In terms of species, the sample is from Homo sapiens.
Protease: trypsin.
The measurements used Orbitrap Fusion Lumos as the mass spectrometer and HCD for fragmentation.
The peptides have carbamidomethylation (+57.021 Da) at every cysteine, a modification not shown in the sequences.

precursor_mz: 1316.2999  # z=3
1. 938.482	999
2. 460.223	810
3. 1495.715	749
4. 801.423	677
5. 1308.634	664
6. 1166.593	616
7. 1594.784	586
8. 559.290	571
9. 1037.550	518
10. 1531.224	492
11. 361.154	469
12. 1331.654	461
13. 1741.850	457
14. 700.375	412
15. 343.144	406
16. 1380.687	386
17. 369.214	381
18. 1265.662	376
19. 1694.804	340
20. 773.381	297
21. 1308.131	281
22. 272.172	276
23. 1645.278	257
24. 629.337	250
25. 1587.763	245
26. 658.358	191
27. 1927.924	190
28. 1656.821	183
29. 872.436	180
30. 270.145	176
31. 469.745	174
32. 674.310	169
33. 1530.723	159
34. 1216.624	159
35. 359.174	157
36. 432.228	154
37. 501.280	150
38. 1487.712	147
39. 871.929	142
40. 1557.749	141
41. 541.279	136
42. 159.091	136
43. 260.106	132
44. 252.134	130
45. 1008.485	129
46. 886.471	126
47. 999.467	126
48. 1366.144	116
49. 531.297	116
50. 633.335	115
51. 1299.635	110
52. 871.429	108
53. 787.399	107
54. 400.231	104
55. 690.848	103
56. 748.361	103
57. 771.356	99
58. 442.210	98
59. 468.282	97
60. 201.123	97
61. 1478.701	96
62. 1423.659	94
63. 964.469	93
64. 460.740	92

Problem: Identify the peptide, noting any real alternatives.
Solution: VTCVVVDISKDDPEVQ(deam)FSWFVDDVEVHTAQTQPR
Match confidence: highly likely
Next best: none in contention

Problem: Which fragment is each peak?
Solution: 272.172 = y2 +PR | 400.231 = y3 +Q | 501.280 = y4 +T | 629.337 = y5 +Q | 700.375 = y6 +A | 801.423 = y7 +T | 938.482 = y8 +H | 469.745 = y8++ | 1037.550 = y9 +V | 1166.593 = y10 +E | 1265.662 = y11 +V | 633.335 = y11++ | 1380.687 = y12 +D | 690.848 = y12++ | 1495.715 = y13 +D | 748.361 = y13++ | 1594.784 = y14 +V | 1741.850 = y15 +F | 871.429 = y15++ | 1927.924 = y16 +W | 964.469 = y16++ | 1308.634 = y22++ | 1366.144 = y23++ +D | 1423.659 = y24++ +D | 1531.224 = y26++ +SK | 1587.763 = y27++ +I | 1645.278 = y28++ +D | 1694.804 = y29++ +V | 201.123 = b2 +VT | 361.154 = b3 +C | 460.223 = b4 +V | 559.290 = b5 +V | 658.358 = b6 +V | 773.381 = b7 +D | 886.471 = b8 +I | 1216.624 = b11 +SKD | 1331.654 = b12 +D | 1557.749 = b14 +PE | 1656.821 = b15 +V | 460.740 = y8-H2O++ | 1478.701 = y13-NH3 | 999.467 = y17-NH3++ | 343.144 = b3-H2O | 442.210 = b4-H2O | 541.279 = b5-H2O | 432.228 = a4 | 531.297 = a5 | 260.106 = int CV | 359.174 = int CVV | 159.091 = immonium W | 871.929 = y15++ M+1 | 872.436 = y15++ M+2